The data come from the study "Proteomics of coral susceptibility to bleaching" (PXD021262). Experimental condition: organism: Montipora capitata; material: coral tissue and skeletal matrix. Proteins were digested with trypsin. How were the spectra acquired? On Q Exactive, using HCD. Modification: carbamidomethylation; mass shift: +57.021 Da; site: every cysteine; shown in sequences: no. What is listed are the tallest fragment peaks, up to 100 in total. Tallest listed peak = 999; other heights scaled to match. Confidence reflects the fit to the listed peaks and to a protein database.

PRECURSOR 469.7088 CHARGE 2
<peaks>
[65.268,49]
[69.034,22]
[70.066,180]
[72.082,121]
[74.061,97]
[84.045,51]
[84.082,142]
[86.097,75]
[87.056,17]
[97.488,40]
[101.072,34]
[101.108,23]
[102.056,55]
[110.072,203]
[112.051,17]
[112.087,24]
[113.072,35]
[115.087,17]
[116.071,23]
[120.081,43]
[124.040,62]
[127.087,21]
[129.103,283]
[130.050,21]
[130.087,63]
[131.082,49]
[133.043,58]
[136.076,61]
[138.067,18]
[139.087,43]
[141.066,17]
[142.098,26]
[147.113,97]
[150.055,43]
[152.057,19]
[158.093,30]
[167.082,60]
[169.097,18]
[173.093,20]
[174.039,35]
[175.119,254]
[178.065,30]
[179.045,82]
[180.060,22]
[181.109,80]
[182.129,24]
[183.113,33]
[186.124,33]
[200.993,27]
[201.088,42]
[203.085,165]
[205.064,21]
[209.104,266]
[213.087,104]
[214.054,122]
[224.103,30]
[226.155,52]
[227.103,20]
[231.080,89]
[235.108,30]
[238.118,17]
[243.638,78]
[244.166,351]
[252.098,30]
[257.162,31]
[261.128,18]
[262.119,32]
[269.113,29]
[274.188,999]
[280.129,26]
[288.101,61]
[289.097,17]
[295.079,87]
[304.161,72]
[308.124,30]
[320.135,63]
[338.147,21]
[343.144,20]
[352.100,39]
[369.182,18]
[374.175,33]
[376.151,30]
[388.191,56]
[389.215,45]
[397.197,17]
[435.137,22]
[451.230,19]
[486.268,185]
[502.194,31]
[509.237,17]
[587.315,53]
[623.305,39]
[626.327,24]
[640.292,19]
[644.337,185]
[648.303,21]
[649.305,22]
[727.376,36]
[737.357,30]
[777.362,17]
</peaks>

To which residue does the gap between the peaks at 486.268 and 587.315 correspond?
The distance between the peaks is 101.047, which fits the residue mass of threonine (T), 101.048.

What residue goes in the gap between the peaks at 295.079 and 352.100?
gap=57.021; residue=glycine (G); residue mass=57.021

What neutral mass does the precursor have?
937.403 Da, from (m/z − 1.00728) × 2.

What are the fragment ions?
m/z 70.066: P immonium
m/z 72.082: V immonium
m/z 74.061: T immonium
m/z 112.087: R-17 immonium
m/z 158.093: y1-17
m/z 175.119: y1
m/z 231.080: b2-64
m/z 243.638: y4^2
m/z 257.162: y2-17
m/z 274.188: y2
m/z 288.101: b3-64
m/z 295.079: b2
m/z 352.100: b3
m/z 389.215: y3
m/z 435.137: b4-18
m/z 486.268: y4
m/z 587.315: y5
m/z 626.327: y6-18
m/z 644.337: y6
m/z 727.376: y7-64

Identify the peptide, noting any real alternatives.
M[+15.9949]M[+15.9949]GTPDVR
Certainty: 0.99